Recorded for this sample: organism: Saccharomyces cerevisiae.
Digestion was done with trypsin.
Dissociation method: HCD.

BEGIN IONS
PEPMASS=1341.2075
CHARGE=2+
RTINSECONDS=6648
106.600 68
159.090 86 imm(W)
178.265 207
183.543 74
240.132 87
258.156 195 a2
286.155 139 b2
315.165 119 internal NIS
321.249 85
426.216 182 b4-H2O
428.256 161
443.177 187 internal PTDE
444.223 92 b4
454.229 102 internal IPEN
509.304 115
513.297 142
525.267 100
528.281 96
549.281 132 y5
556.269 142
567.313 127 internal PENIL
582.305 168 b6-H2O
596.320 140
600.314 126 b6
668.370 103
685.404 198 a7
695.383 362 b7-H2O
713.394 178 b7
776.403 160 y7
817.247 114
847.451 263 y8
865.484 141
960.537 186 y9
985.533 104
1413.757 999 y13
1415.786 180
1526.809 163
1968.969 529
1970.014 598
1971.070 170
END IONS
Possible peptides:
1. WVGTVGIPTDEIPENILANISDSLK - good, 90%
Modified residues: none | Molecular formula: C120H193N29O40 | Share of listed intensity explained: 53% | Bond coverage: 9 of 24 | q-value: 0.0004